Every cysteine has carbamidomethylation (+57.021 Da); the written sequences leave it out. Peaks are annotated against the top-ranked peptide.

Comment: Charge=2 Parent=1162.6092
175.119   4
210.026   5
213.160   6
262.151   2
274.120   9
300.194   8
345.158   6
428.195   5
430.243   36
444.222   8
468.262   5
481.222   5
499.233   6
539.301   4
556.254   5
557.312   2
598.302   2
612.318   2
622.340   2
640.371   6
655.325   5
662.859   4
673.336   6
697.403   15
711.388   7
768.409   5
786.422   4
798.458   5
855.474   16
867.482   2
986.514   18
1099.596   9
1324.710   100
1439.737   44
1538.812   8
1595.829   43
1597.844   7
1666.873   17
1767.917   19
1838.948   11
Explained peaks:
m/z 175.119: y1+ +R
m/z 262.151: y2+ +S
m/z 430.243: y4+ +PA
m/z 697.403: y7+ +GPI
m/z 798.458: y8+ +T
m/z 855.474: y9+ +G
m/z 986.514: y10+ +M
m/z 1099.596: y11+ +I
m/z 1324.710: y13+ +PQ
m/z 662.859: y13++
m/z 1439.737: y14+ +D
m/z 1538.812: y15+ +V
m/z 1595.829: y16+ +G
m/z 1666.873: y17+ +A
m/z 1767.917: y18+ +T
m/z 1838.948: y19+ +A
m/z 213.160: b2+ +IV
m/z 300.194: b3+ +S
m/z 557.312: b5+ +WA
m/z 786.422: b8+ +TAG
m/z 468.262: b4-H2O+
m/z 539.301: b5-H2O+
m/z 711.388: b7-H2O+
m/z 768.409: b8-H2O+
m/z 867.482: b9-H2O+
m/z 274.120: SW internal
m/z 345.158: SWA internal
Peptide: IVSWATAGVDPQIMGTGPIPASR (99%)
Mods: none
Formula: C103H166N28O31S
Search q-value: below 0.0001
Precursor neutral mass: 2323.204 Da

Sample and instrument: enzyme=trypsin. The mass spectrometer was Q Exactive.